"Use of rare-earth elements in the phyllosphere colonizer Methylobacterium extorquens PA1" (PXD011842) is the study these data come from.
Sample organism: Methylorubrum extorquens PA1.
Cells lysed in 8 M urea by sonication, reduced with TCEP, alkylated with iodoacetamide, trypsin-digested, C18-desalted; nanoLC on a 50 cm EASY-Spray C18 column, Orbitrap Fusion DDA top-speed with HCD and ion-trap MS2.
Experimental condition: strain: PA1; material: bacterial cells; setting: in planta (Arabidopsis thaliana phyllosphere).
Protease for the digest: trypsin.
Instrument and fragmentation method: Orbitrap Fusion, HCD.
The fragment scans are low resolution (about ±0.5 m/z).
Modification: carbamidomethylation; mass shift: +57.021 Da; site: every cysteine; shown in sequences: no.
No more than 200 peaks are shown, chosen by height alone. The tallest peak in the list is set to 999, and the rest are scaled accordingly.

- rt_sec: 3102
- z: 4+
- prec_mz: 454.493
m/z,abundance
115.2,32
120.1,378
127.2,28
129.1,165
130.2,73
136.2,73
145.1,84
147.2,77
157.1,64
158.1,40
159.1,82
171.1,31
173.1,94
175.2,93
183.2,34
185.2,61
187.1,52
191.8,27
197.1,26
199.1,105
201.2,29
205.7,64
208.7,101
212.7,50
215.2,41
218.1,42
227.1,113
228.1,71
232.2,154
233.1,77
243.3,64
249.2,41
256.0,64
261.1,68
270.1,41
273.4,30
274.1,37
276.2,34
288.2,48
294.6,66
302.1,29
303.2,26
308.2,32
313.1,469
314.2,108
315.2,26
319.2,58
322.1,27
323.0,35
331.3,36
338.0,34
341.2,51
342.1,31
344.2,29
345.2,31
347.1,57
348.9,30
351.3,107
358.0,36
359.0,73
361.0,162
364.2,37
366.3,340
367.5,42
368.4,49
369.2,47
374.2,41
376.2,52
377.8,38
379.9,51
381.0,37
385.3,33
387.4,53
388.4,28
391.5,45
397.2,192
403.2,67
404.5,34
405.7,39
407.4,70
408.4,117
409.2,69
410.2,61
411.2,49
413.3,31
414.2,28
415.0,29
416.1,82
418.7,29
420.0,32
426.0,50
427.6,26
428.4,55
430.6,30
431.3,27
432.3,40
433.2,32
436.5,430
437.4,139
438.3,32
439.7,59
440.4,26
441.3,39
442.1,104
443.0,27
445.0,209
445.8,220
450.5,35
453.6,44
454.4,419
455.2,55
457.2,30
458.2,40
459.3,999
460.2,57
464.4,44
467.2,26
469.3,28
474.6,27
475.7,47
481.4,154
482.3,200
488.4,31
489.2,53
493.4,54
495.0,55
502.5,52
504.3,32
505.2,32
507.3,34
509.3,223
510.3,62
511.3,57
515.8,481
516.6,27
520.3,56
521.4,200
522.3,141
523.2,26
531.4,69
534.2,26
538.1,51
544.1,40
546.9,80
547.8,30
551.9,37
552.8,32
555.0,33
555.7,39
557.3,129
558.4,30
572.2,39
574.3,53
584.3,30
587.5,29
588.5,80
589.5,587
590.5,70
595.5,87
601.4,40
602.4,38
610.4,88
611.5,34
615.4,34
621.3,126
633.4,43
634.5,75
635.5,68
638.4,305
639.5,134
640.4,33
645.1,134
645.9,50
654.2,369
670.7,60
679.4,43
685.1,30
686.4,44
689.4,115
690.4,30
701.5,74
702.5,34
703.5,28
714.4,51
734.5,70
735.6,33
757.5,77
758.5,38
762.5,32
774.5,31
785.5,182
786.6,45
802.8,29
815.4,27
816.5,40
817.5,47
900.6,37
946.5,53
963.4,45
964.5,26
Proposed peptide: RVGPVEFLGEVRDEGR - secure, 99%
Elemental formula: C78H127N25O25; Calculated monoisotopic mass: 1813.9435 Da; Bond coverage: 8 of 15; Source protein: Protein translocase subunit SecE (secE, A0A2N9ALB9); Location: 64-79; Observed mass: 1813.943 Da; Stretches of unproven order: R1-G3, P4-V5, G9-E10, V11-E14
Peak labels: y1 175.2, y2 232.2, y6 2+ 366.3, y8 2+ 459.3, y9 2+ 515.8, y10 2+ 589.5, y11 2+ 654.2, y11 3+ 436.5, b3 313.1, b5 509.3, b6 638.4, b7 785.5, b6-NH3 621.3, a1 129.1, a5 481.4, a6 610.4, imm. F 120.1, b5 13C 510.3, b6 13C 639.5, b7 13C 786.6